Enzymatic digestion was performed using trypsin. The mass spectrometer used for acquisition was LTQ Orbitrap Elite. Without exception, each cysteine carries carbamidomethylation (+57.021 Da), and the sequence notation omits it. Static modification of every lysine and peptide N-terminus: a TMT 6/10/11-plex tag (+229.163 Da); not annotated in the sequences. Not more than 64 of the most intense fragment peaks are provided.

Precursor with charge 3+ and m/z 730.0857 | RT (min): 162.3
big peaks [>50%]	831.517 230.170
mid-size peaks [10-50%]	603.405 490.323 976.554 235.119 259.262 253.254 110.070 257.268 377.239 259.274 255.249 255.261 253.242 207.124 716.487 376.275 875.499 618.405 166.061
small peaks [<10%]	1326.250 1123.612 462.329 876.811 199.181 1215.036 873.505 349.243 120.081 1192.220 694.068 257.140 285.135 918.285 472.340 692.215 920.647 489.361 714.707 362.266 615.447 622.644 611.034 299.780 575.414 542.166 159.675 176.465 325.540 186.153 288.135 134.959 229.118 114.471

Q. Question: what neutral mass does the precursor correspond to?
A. 2187.235 Da = 3 × (m/z − 1.00728).

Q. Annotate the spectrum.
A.
  376.275 y1+ +K
  489.361 y2+ +L
  618.405 y3+ +E
  875.499 y6+ +GAE
  976.554 y7+ +T
  1123.612 y8+ +F
  377.239 b1+ +F
  490.323 b2+ +L
  603.405 b3+ +I
  716.487 b4+ +L
  831.517 b5+ +D
  472.340 y2-NH3+
  349.243 a1+
  462.329 a2+
  575.414 a3+
  207.124 int(PH-CO)
  229.118 int(LD)
  235.119 int(PH)
  257.140 int(HF-CO)
  285.135 int(HF)
  110.070 immonium H
  120.081 immonium F
  230.170 whole tag

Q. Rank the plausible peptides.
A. {"FLILDPHFTGAEELK": "secure"}

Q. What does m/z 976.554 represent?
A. The signal at m/z 976.554 corresponds to y7+, namely the last 7 residues (TGAEELK), charge 1+.

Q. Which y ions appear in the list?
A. y1, y2, y3, y6, y7 and y8.